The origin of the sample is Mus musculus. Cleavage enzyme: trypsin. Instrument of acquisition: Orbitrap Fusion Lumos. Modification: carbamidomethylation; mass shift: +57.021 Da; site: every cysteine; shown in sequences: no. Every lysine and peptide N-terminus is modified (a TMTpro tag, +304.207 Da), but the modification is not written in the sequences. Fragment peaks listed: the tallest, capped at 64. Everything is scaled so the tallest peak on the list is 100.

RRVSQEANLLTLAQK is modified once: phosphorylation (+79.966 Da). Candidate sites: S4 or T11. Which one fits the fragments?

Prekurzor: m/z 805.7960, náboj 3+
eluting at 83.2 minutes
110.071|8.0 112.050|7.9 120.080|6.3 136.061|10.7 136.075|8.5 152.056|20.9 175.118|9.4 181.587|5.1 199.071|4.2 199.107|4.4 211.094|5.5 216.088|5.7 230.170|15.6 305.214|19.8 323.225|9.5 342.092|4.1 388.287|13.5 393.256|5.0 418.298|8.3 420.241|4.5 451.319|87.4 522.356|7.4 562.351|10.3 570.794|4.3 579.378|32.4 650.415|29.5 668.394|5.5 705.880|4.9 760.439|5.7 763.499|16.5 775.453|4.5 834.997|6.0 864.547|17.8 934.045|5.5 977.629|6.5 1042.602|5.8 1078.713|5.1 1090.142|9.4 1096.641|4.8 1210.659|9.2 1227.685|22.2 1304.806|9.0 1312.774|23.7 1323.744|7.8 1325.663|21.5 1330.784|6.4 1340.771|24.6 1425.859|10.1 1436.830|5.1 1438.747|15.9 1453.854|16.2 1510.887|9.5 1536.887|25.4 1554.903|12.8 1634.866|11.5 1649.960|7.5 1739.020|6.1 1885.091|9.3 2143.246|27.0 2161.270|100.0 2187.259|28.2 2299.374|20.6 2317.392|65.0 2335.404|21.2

Modified at S4: RRVS(ph)QEANLLTLAQK. On the basis of y_5 at 864.547, b_8 at 1325.663 and b_9 at 1438.747, the site that fits is S4, not T11.

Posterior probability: 99%
Fragment assignments:
- 305.214: whole tag
- 393.256: b_4-H3PO4 2+
- 451.319: y_1
- 562.351: y_2-NH3
- 570.794: b_6 2+
- 579.378: y_2
- 650.415: y_3
- 763.499: y_4
- 864.547: y_5
- 934.045: b_14-H3PO4 2+
- 977.629: y_6
- 1042.602: b_6-H3PO4
- 1227.685: b_8-H3PO4
- 1325.663: b_8
- 1340.771: b_9-H3PO4
- 1438.747: b_9
- 1453.854: b_10-H3PO4
- 1554.903: b_11-H3PO4
- 1634.866: b_11-H2O
- 1739.020: b_13-H3PO4